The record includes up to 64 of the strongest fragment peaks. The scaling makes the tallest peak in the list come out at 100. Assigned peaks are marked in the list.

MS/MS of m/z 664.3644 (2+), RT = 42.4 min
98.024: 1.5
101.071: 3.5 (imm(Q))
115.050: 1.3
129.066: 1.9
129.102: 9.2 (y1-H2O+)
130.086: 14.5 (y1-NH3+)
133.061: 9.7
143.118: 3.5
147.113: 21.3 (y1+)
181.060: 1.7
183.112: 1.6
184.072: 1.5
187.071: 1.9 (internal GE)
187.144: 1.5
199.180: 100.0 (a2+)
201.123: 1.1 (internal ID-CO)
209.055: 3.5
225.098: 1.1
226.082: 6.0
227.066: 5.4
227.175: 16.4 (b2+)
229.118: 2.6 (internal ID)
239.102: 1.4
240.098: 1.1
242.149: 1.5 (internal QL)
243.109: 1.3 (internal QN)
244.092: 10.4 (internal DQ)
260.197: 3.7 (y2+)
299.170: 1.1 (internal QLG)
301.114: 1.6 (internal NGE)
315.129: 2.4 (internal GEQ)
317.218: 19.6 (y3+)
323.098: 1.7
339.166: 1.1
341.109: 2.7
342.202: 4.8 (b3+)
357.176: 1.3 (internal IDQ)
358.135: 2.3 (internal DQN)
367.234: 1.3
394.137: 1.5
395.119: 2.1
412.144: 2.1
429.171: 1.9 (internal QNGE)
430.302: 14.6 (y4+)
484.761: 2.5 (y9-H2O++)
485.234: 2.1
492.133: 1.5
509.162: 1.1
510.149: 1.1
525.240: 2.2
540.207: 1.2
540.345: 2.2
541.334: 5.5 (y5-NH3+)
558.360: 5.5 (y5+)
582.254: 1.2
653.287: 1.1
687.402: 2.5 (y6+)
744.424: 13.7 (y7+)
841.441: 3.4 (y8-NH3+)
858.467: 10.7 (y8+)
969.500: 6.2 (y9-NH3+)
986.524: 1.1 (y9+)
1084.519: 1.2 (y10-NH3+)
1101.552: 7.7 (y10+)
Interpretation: LIDQNGEQLGIK
Match probability: 99%
Competing matches: none found
Mods: none; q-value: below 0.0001; Protein match: Translation initiation factor IF-3 (infC, A0A0B6AFQ7); Organism: Priestia megaterium; Order not fixed by the main ion series: none

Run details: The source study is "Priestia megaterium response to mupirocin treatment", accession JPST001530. Source species: Priestia megaterium NBRC 15308 = ATCC 14581. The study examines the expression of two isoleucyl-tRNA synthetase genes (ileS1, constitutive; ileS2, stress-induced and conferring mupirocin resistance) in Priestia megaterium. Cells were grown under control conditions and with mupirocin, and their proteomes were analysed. Sample details: strain: NBRC 15308 (ATCC 14581). Proteolysis: trypsin. The instrument in this experiment was Q Exactive.